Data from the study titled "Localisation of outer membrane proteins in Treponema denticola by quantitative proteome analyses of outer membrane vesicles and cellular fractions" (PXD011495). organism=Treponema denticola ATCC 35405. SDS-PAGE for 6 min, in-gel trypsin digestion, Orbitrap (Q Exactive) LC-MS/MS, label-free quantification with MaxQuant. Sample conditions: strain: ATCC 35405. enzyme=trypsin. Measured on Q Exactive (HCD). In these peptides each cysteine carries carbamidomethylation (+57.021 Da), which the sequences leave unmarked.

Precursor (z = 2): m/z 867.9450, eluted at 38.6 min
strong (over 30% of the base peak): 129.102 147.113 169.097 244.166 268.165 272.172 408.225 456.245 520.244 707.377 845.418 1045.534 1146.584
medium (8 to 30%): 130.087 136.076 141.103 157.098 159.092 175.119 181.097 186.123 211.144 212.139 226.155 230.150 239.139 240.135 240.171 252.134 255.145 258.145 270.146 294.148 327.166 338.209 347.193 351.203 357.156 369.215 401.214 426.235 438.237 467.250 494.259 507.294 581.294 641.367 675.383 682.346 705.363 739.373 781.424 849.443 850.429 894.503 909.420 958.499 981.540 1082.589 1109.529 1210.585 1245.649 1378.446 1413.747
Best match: VGTPAVTSLGM(+15.99)GKPEM(+15.99)K
P(correct): 99%
Modifications: oxidation on M11 and oxidation on M16 | Formula: C73H127N19O25S2 | Mass error: +3.6 ppm | Share of listed intensity explained: 54% | Bond coverage: 10 of 16 | From protein: Serine hydroxymethyltransferase (glyA, Q73JA7) | Protein positions: 425-441 | Protein's organism: Treponema denticola | Order taken from the database: V1-G2, P4-A5, S8-L9, G10-M11, G12-K13, P14-E15
Ions assigned: {"129.102": "a2", "130.087": "y1-NH3", "147.113": "y1", "157.098": "b2", "230.150": "a3", "240.135": "b3-H2O", "252.134": "int. TPA-H2O", "258.145": "b3", "268.165": "int. PAV", "270.146": "int. TPA", "294.148": "y2", "327.166": "int. GTPA", "369.215": "int. TPAV", "408.225": "b5-H2O", "426.235": "b5", "456.245": "y4-CH4SO", "507.294": "b6-H2O", "520.244": "y4", "641.367": "y6-CH4SO", "705.363": "y6", "707.377": "y14-CH4SO(2+)", "739.373": "y14(2+)", "845.418": "y8-CH4SO", "909.420": "y8", "958.499": "y9-CH4SO", "1045.534": "y10-CH4SO", "1109.529": "y10", "1146.584": "y11-CH4SO", "1210.585": "y11", "1245.649": "y12-CH4SO", "1413.747": "y14-CH4SO"}